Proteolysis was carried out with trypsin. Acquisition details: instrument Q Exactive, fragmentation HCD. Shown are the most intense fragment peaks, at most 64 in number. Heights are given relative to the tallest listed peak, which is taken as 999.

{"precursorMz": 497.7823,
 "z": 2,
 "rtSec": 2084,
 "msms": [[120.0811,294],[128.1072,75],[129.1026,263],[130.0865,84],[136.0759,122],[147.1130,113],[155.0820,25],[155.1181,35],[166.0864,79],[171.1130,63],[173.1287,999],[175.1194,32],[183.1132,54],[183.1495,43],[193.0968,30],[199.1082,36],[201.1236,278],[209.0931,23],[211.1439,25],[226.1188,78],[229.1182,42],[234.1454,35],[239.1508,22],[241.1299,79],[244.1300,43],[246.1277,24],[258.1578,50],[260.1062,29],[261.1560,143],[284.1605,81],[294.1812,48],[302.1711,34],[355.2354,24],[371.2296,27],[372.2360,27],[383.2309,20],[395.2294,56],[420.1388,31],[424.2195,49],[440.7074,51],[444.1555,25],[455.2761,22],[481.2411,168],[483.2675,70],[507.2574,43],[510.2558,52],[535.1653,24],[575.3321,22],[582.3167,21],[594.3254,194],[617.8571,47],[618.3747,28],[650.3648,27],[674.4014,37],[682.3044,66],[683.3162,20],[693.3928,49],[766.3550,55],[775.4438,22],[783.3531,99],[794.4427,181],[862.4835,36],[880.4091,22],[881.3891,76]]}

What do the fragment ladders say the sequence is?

Taking the precursor at m/z 497.7823 with its charge of 2+, we get a neutral mass of 993.550 Da.

y ladder from the C-terminus, baseline water + proton = 19.018:
y1 147.1130: +128.0952 = K
y2 261.1560: +114.0430 = N
y3 424.2195: +163.0635 = Y
y4 481.2411: +57.0216 = G
y5 594.3254: +113.0843 = L/I
y6 693.3928: +99.0674 = V
y7 794.4427: +101.0499 = T
Spacing between the final y ion and MH+: 200.11 = possibly L/I + S, or T + V (order not shown)

b-ion ladder, read starting at the N-terminus, from a single proton (1.007):
b2 201.1236: +200.1163 = possibly L/I + S, or T + V (order not shown)
b3 302.1711: +101.0475 = T

From these steps alone: [200.1163 Da]TVLGYNK. L stands for leucine or isoleucine, which have the same mass.

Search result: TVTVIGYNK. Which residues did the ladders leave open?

- TV: calculated 200.116, observed 200.1163
Total: 993.549 Da calculated, 993.550 Da from the precursor.

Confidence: 99%
Peak labels:
147.1130 y1
261.1560 y2
424.2195 y3
481.2411 y4
594.3254 y5
693.3928 y6
794.4427 y7
201.1236 b2
302.1711 b3
129.1026 y1-H2O
130.0865 y1-NH3
244.1300 y2-NH3
183.1132 b2-H2O
284.1605 b3-H2O
383.2309 b4-H2O
173.1287 a2
171.1130 IG internal
371.2296 TVIG internal
136.0759 imm Y